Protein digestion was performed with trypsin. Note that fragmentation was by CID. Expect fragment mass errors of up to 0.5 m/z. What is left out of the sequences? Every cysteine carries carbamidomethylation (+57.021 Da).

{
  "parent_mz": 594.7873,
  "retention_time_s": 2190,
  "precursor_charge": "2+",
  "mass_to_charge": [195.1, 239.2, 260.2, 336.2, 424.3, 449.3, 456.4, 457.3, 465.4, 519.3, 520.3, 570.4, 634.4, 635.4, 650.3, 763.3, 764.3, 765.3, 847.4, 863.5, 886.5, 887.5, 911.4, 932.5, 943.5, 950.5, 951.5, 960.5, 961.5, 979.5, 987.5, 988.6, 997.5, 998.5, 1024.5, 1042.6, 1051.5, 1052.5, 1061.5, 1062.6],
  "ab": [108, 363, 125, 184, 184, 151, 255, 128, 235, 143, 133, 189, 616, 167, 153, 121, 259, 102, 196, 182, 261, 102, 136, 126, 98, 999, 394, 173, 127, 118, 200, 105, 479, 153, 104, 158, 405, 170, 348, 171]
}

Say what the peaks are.
| m/z | ion |
|---|---|
| 239.2 | b2 |
| 260.2 | y2 |
| 465.4 | b8++ |
| 634.4 | y5 |
| 635.4 | y5 M+1 |
| 650.3 | b6-H2O |
| 764.3 | b7-H2O |
| 765.3 | b7-H2O M+1 |
| 863.5 | y7 |
| 911.4 | b8-H2O |
| 932.5 | y8-H2O |
| 950.5 | y8 |
| 951.5 | y8 M+1 |
| 1024.5 | b9-H2O |
| 1042.6 | b9 |
| 1051.5 | y9 |
| 1052.5 | y9 M+1 |

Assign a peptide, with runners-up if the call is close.
HTSNDLNM(ox)LK
Confidence: 0.99
Not ruled out: n/a

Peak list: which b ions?
b2, b8 and b9.

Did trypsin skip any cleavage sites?
None present.

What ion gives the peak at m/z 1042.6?
Ion: b9. m/z: 1042.6. Corresponds to the first 9 residues (HTSNDLNML), charge 1+.